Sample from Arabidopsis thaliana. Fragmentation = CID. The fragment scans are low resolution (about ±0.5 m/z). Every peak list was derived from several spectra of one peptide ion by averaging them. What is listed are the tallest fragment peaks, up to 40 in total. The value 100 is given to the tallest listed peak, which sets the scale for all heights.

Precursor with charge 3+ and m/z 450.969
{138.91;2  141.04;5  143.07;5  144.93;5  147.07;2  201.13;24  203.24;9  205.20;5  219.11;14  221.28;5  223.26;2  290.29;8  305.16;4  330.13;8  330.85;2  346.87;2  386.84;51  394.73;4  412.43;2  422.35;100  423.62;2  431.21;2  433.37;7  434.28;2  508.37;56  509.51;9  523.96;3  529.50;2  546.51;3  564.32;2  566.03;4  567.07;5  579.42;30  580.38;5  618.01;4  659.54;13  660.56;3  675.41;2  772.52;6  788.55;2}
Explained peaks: 508.37 = y2, 579.42 = y3, 290.29 = y3^2, 346.87 = y4^2, 546.51 = b2, 659.54 = b3, 330.13 = b3^2, 772.52 = b4, 386.84 = b4^2, 422.35 = b5^2, 433.37 = y1-H2O, 509.51 = y2 iso1, 580.38 = y3 iso1, 660.56 = b3 iso1
Proposed sequence: [iTRAQ8plex]-IQLLAGK[iTRAQ8plex] [strong]
Modified residues: an iTRAQ 8-plex tag on the N-terminus and an iTRAQ 8-plex tag on K7; Elemental formula: C48[13C]14H111N15[15N]2O15; Monoisotopic mass: 1349.8856 Da